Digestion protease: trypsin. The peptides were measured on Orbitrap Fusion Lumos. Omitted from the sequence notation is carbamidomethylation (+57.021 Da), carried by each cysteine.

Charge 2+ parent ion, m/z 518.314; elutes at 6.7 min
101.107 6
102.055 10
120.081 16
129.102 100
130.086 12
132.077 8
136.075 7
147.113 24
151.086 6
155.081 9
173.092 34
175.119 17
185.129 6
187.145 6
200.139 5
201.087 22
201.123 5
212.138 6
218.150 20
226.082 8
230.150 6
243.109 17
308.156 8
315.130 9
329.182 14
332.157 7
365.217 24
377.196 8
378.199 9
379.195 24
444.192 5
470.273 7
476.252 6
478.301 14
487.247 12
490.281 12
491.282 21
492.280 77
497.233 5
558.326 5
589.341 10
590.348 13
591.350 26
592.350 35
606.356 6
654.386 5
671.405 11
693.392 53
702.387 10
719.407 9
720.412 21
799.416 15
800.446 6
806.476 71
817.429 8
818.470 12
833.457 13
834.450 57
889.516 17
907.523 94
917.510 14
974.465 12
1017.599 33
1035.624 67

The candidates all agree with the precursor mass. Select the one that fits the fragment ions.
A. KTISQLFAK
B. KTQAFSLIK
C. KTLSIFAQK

Answer: A

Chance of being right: 99%
Fragment annotation: 147.11 [y1]; 218.15 [y2]; 365.22 [y3]; 478.30 [y4]; 606.36 [y5]; 693.39 [y6]; 806.48 [y7]; 907.52 [y8]; 230.15 [b2]; 558.33 [b5]; 671.41 [b6]; 818.47 [b7]; 889.52 [b8]; 129.10 [y1-H2O]; 130.09 [y1-NH3]; 200.14 [y2-H2O]; 201.12 [y2-NH3]; 212.14 [b2-H2O]; 654.39 [b6-NH3]; 101.11 [a1]; 1035.62 [prec]; 329.18 [int ISQ]; 476.25 [int SQLF]; 120.08 [imm(F)]